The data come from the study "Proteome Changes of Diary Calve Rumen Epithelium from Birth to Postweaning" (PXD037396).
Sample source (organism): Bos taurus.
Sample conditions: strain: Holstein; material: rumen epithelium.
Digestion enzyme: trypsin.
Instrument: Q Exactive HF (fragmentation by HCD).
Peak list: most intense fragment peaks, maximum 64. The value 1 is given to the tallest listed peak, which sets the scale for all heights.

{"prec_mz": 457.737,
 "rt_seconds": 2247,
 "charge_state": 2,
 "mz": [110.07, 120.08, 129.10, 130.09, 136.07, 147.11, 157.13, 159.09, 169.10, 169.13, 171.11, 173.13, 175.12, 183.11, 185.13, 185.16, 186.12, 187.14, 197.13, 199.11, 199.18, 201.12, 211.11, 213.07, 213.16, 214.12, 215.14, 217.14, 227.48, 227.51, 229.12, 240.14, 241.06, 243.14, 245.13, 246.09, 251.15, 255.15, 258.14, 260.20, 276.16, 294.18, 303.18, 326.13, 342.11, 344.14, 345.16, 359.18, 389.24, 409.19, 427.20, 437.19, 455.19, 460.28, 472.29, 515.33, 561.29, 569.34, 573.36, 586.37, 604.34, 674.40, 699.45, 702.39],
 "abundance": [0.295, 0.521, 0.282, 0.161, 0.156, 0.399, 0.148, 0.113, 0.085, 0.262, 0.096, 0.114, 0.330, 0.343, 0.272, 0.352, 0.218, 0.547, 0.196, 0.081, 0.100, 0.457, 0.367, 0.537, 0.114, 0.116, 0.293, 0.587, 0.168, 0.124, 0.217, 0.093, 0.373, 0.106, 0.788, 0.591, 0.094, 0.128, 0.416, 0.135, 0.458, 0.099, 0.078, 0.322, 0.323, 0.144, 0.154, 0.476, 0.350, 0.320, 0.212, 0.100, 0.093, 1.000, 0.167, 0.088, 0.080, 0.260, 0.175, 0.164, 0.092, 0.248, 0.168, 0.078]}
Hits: {"C(pyrocam)PTIALEK": "moderate, 75%"}
Precursor neutral mass: 913.459 Da
Labelled peaks: y1-H2O 129.10, y1-NH3 130.09, y1 147.11, a2 213.07, b2 241.06, y2-H2O 258.14, y2 276.16, b3 342.11, y3 389.24, a4 427.20, b4-H2O 437.19, b4 455.19, y4 460.28, y5 573.36, y6 674.40